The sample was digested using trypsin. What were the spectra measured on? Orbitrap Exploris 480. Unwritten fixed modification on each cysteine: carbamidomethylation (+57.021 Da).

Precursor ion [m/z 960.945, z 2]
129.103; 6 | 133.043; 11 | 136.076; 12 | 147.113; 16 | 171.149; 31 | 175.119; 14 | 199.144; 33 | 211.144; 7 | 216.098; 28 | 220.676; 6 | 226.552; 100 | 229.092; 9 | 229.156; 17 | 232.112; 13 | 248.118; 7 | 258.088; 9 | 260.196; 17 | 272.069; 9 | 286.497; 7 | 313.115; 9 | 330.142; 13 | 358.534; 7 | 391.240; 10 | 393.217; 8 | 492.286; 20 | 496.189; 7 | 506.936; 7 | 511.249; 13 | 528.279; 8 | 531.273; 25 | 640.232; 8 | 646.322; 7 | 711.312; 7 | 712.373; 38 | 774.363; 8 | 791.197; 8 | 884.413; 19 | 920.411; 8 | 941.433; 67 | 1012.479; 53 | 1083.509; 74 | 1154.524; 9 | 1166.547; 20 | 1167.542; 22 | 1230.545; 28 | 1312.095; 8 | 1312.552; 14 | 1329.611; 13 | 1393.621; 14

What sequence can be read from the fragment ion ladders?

The 2+ precursor ion, m/z 960.945, has neutral mass 1919.875 Da.

We read the y series from the C-terminus, starting from water plus a proton (19.018):
y1 147.113: +128.095 = K
y2 260.196: +113.083 = L/I
y3 391.240: +131.044 = M
y4 492.286: +101.046 = T
y6 712.373: +220.087 = a mass that would fit G + Y
y8 884.413: +172.040 = a mass that would fit D + G
y9 941.433: +57.020 = G
y10 1012.479: +71.046 = A
y11 1083.509: +71.030 = A
y12 1230.545: +147.036 = M(+15.99)
y13 1393.621: +163.076 = Y
Whole peptide (MH+) minus the last y ion: 527.26 = a gap, not read here

Series: b; read from: N-terminus; start: a proton (1.007):
b2 199.144: +198.137 = maybe V + V
b? 528.279: +329.135 = a gap, not read here

What the steps support is [gap 198.137][gap 329.135]YM[+15.9949]AAG[gap 172.040][gap 220.087]TMLK; they leave the rest open. I and L are not distinguished.

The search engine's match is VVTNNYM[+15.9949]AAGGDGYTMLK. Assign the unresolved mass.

The gap of 198.137 is VV, calculated 198.137.
The gap of 329.135 is TNN, calculated 329.134.
The gap of 172.040 is GD, calculated 172.048.
The gap of 220.087 is GY, calculated 220.085.
Whole peptide: calculated 1919.876 Da, measured 1919.875.

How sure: near certain
Peak identities: y_11 1083.51; y_9 941.43; y_10 1012.48; y_6 712.37; b_2 199.14; a_2 171.15; y_12 1230.55; internal TN 216.10; y_12-CH4SO+i 1167.54; y_12-CH4SO 1166.55; y_4 492.29; y_8 884.41; y_2 260.20; y_1 147.11; y_13 1393.62; internal TNN 330.14; b_5-NH3 511.25; y_13-CH4SO 1329.61; imm Y 136.08; y_3 391.24; internal NN 229.09; b_5 528.28; internal NYM[+15.9949]A 496.19; y_1-H2O 129.10